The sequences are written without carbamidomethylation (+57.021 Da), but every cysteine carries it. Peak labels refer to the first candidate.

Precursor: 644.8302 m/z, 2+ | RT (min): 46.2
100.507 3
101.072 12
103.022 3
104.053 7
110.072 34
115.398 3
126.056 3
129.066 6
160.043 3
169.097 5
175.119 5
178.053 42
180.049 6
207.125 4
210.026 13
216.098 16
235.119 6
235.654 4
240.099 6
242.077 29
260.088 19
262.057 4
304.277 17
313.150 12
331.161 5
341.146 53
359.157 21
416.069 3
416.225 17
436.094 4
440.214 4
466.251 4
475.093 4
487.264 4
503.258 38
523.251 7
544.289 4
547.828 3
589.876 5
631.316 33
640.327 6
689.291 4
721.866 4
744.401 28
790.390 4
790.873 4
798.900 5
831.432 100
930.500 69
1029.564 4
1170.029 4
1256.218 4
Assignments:
175.12  y1 +R
416.23  y4 +PGS
503.26  y5 +S
631.32  y6 +Q
744.40  y7 +L
831.43  y8 +S
930.50  y9 +V
1029.56  y10 +V
260.09  b3 +N(deam)GS
359.16  b4 +V
242.08  b3-H2O
341.15  b4-H2O
440.21  b5-H2O
640.33  b7-H2O
331.16  a4
216.10  internal-QS
313.15  internal-QSP
101.07  immonium Q
Proposed peptides:
1) N(deam)GSVVSLQSPGSR	0.99
PTMs: deamidation on N1 | Elemental formula: C52H89N17O21 | Explained intensity: 67% | Bonds covered: 8 of 12 | Observed mass: 1287.646 Da | Order not fixed by the main ion series: N1-S3, P10-S12

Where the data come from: The specimen is from Homo sapiens. Sample details: strain: U2OS; material: cells; method: Q Exactive HF. For digestion, trypsin was used. The data were collected using HCD fragmentation.